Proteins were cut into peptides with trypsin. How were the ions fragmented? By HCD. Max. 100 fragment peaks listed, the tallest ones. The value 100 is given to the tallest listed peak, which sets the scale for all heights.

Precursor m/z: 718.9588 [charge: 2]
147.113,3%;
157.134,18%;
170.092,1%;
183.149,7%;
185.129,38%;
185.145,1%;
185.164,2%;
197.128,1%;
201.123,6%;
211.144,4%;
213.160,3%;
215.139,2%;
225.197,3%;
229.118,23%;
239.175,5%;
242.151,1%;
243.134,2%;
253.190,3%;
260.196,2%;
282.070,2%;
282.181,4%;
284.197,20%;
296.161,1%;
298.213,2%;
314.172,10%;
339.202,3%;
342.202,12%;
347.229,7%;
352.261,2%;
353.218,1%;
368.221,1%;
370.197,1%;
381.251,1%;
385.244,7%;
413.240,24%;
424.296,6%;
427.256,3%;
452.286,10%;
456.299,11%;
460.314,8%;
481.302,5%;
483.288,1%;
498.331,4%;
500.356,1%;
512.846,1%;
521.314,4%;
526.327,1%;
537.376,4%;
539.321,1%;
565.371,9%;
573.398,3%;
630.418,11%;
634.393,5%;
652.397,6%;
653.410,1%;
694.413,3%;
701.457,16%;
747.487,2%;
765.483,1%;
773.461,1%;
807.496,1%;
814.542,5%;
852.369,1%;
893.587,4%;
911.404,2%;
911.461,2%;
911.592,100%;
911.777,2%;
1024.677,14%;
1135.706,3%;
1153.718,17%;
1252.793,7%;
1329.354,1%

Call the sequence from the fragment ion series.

A precursor at m/z 718.9588 with charge 2+ means a neutral mass of 1435.903 Da.

From a start of water plus a proton (19.018), the y ions read from the C-terminal end:
y1 147.113: +128.095 = K
y2 260.196: +113.083 = L/I
y3 347.229: +87.033 = S
y4 460.314: +113.085 = L/I
y5 573.398: +113.084 = L/I
y6 630.418: +57.020 = G
y7 701.457: +71.039 = A
y8 814.542: +113.085 = L/I
y9 911.592: +97.050 = P
y10 1024.677: +113.085 = L/I
y11 1153.718: +129.041 = E
y12 1252.793: +99.075 = V
MH+ - last y ion: 184.12 = perhaps A + L/I (order unknown)

For the b series, read from the N-terminus and start from a proton (1.007):
b2 185.129: +184.122 = perhaps A + L/I (order unknown)
b3 284.197: +99.068 = V
b4 413.240: +129.043 = E
b5 526.327: +113.087 = L/I
b? 807.496: +281.169 = residues not identified by this step

These singly charged ions give only part of the sequence: <184.122>VELPLAGLLSLK. I and L are not distinguished.

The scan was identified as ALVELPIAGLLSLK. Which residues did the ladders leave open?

184.122: AL, 184.121 by calculation
Total: 1435.901 Da calculated, 1435.903 Da from the precursor.

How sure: 99%
Fragment ions:
911.592  y9
185.129  b2
413.240  b4
229.118  int(VE)
284.197  b3
157.134  a2
1153.718  y11
701.457  y7
1024.677  y10
342.202  int(LVE)
456.299  y9²⁺
630.418  y6
452.286  int(PIAGL)
565.371  int(PIAGLL)
460.314  y4
347.229  y3
385.244  a4
183.149  int(LP-CO)
1252.793  y12
201.123  int(LS)
814.542  y8
498.331  a5
282.181  int(PIA)
211.144  int(LP)
893.587  y9-H2O
213.160  int(LV)
339.202  int(PIAG)
573.398  y5
147.113  y1
1135.706  y11-H2O
185.164  int(LV-CO)
243.134  int(EL)
215.139  int(EL-CO)
260.196  y2
526.327  b5
512.846  y10²⁺
242.151  int(IAG)
807.496  b8